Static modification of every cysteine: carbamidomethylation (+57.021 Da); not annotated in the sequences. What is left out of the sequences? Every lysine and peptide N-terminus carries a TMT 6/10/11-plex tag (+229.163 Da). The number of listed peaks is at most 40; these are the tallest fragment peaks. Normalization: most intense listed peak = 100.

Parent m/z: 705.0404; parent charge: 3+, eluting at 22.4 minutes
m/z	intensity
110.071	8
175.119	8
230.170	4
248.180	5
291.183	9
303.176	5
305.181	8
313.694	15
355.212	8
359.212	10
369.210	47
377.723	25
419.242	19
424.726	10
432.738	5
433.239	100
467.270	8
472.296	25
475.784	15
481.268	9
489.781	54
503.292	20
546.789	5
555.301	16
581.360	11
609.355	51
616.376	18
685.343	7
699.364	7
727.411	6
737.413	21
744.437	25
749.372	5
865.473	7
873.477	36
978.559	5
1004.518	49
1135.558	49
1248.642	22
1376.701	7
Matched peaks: y1+ +R (175.119); y2+ +Q (303.176); y4+ +SI (503.292); y5+ +L (616.376); y6+ +Q (744.437); y7+ +E (873.477); y8+ +M (1004.518); y9+ +M (1135.558); y10+ +L (1248.642); y11+ +Q (1376.701); b1+ +E (359.212); b2+ +L (472.296); b3+ +H (609.355); b3++ (305.181); b4+ +Q (737.413); b4++ (369.210); b5+ +Q (865.473); b5++ (433.239); b6+ +L (978.559); b6++ (489.781); b7++ +M (555.301); b9++ +ME (685.343); b10++ +Q (749.372); y6-NH3+ (727.411); b5-NH3++ (424.726); b6-NH3++ (481.268); b7-NH3++ (546.789); a3+ (581.360); parent-NH3+++ (699.364); Imm-H (110.071); cleaved tag (230.170)
Rank 1: ELHQQLMMEQLSIQR (confident, 99%)
PTMs: only the fixed ones
Formula: C87[13C]4H154N25[15N]O27S2
Error: -1.4 ppm
Explained intensity: 86%
Backbone bonds with an ion: 13 of 14
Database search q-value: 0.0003
Order not fixed by the main ion series: S12-I13

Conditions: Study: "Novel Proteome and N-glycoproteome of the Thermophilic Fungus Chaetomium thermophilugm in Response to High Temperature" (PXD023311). organism=Thermochaetoides thermophila. Conditions of this sample: strain: CGMCC 3.17990; material: mycelium; medium: CCM medium; time: 3 days growth; temperature: 30, 50 and 55 °C mixed in one TMT set; fraction: 6. Digestion: trypsin. How were the spectra acquired? On Q Exactive Plus, using HCD.